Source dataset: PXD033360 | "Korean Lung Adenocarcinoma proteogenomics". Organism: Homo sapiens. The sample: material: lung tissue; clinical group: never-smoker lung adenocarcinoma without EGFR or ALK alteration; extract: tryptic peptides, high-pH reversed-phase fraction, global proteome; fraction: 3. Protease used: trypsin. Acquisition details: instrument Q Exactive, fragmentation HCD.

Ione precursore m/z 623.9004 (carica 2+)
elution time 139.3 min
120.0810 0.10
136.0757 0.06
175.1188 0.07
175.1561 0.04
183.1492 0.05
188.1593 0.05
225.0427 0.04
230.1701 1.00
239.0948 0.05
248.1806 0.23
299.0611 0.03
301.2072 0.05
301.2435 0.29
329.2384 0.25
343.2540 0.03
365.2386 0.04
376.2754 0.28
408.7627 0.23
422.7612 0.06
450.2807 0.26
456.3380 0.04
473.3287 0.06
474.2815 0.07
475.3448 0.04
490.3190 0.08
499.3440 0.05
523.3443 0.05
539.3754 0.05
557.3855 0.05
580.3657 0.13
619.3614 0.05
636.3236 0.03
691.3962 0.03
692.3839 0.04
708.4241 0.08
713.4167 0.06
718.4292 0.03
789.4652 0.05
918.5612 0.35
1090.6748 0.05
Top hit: [TMT6plex]-VPLQGFK[TMT6plex], probability 0.98
Modifications: a TMT 6/10/11-plex tag on the N-terminus and a TMT 6/10/11-plex tag on K7; Theoretical neutral mass: 1245.7851 Da; Precursor error: +0.9 ppm; Matched intensity: 56%; Backbone bonds with an ion: 5 of 6; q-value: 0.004; Precursor neutral mass: 1245.786 Da; Order not shown by the fragments: P2-L3
Marked peaks:
230.1701  intact tag
918.5612  y6+
301.2435  a1+
376.2754  y1+
329.2384  b1+
580.3657  y3+
120.0810  Imm-F
708.4241  y4+
523.3443  y2+
539.3754  b3+
691.3962  y4-NH3+